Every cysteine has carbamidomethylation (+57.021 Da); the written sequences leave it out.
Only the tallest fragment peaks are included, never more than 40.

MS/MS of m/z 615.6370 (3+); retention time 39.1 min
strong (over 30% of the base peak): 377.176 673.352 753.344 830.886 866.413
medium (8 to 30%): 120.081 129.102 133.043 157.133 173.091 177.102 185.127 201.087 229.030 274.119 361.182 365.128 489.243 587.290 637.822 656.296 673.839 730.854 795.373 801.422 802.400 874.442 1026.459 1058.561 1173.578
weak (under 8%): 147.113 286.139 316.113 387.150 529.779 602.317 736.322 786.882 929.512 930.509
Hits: {"LAAEDATN(+0.98)EKQALQGER": "firm, 99%"}
Molecular formula: C75H125N23O31
Theoretical neutral mass: 1843.8912 Da
Error: -1.1 ppm
Matched intensity: 52%
Cleavages seen: 13 of 16
Organism: Homo sapiens
Order not shown by the fragments: D5-A6, G15-R17
Explained peaks:
mz,ion
361.182,y(3)
489.243,y(4)
602.317,y(5)
673.352,y(6)
801.422,y(7)
929.512,y(8)
1058.561,y(9)
529.779,y(9)^2
1173.578,y(10)
587.290,y(10)^2
637.822,y(11)^2
730.854,y(13)^2
795.373,y(14)^2
830.886,y(15)^2
866.413,y(16)^2
185.127,b(2)
1026.459,b(10)-18
157.133,a(2)
173.091,internal AT
201.087,internal AE
316.113,internal AED
387.150,internal AAED
930.509,y(8) M+1

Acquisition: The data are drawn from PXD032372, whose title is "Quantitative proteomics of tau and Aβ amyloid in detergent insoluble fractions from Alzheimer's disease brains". The sample was obtained from Homo sapiens. Sample details: material: frontal cortex; clinical group: Alzheimer's disease. Enzymatic digestion was performed using trypsin. Fragmentation: HCD; instrument: Orbitrap Eclipse.